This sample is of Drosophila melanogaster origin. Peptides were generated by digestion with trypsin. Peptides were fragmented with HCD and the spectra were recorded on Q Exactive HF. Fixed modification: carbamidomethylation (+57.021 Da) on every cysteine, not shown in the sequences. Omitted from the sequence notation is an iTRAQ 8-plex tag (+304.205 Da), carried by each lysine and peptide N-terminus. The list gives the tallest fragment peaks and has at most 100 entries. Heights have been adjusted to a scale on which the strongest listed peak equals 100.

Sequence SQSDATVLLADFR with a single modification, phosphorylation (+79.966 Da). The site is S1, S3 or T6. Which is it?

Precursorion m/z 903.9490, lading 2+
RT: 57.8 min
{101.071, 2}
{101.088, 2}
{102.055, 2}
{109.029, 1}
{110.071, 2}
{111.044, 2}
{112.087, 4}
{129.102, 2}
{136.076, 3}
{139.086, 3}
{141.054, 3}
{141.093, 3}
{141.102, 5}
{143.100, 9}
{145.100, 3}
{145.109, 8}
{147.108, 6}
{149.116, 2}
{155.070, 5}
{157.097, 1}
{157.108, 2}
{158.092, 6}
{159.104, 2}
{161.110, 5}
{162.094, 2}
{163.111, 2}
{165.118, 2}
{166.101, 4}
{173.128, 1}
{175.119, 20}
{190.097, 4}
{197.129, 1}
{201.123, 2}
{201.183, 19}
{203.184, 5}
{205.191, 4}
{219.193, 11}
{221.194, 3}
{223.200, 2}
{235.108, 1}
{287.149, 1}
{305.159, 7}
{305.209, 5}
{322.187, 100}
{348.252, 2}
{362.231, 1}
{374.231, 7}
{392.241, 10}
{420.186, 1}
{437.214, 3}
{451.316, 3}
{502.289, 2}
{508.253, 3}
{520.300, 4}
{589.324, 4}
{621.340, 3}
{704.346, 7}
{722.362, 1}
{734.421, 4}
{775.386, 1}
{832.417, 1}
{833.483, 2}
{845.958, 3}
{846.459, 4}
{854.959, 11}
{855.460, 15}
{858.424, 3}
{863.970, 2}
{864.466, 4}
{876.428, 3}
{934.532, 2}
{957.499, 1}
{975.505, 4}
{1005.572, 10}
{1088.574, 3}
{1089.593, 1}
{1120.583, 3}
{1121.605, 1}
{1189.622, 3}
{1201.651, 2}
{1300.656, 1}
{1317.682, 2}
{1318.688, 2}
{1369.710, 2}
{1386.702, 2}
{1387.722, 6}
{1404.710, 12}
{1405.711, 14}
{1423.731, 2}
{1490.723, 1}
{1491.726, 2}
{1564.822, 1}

Compatible with b1 at 392.241 and b2 at 520.300: S3. Not compatible: S1. On the basis of y8 at 934.532, y9 at 1005.572 and y10 at 1120.583, the site that fits is S3, not T6. S3 is the site: SQS(+79.97)DATVLLADFR.

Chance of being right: 99%
Fragment annotation:
| m/z | ion |
|---|---|
| 101.071 | immonium Q |
| 112.087 | immonium R-NH3 |
| 157.108 | y1-H2O |
| 158.092 | y1-NH3 |
| 173.128 | TV-CO internal |
| 175.119 | y1 |
| 201.123 | TV internal |
| 305.159 | y2-NH3 |
| 322.187 | y2 |
| 392.241 | b1 |
| 420.186 | y3-NH3 |
| 437.214 | y3 |
| 502.289 | b2-H2O |
| 508.253 | y4 |
| 520.300 | b2 |
| 589.324 | b3-H3PO4 |
| 621.340 | y5 |
| 704.346 | b4-H3PO4 |
| 734.421 | y6 |
| 775.386 | b5-H3PO4 |
| 833.483 | y7 |
| 854.959 | precursor-H3PO4++ |
| 855.460 | precursor-H3PO4++ isotope |
| 876.428 | b6-H3PO4 |
| 934.532 | y8 |
| 975.505 | b7-H3PO4 |
| 1005.572 | y9 |
| 1088.574 | b8-H3PO4 |
| 1120.583 | y10 |
| 1189.622 | y11-H3PO4 |
| 1201.651 | b9-H3PO4 |
| 1317.682 | y12-H3PO4 |
| 1318.688 | y12-H3PO4 isotope |
| 1387.722 | b11-H3PO4 |